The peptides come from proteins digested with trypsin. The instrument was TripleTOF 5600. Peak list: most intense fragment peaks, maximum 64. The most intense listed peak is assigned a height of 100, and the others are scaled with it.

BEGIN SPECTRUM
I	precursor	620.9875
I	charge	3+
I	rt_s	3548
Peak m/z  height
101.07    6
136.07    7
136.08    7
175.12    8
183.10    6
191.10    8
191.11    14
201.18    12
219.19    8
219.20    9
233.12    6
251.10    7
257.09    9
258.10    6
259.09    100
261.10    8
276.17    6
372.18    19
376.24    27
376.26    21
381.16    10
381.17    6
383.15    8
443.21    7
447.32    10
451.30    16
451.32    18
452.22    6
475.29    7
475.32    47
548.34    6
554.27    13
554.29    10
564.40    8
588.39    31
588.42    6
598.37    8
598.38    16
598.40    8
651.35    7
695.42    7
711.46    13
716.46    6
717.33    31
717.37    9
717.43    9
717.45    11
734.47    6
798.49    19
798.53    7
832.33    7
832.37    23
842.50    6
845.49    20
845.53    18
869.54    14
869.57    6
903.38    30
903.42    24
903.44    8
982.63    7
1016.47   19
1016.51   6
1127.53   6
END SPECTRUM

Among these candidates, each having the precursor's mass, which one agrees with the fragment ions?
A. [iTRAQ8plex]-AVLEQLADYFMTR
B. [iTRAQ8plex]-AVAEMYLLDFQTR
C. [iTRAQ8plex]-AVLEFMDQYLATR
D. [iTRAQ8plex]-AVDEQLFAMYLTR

A - [iTRAQ8plex]-AVLEQLADYFMTR. Matched fragment ions of the b and y series: 12 for A, 4 for B, 6 for C and 4 for D.

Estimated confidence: confident, 99%
Identified fragments:
imm(Q) 101.07
y1 175.12
y2 276.17
b1 376.26
a2 447.32
b2 475.32
y4 554.27
b3 588.39
y5 717.33
b4 717.45
y6 832.37
b5 845.49
y7 903.42
y8 1016.47
y9-17 1127.53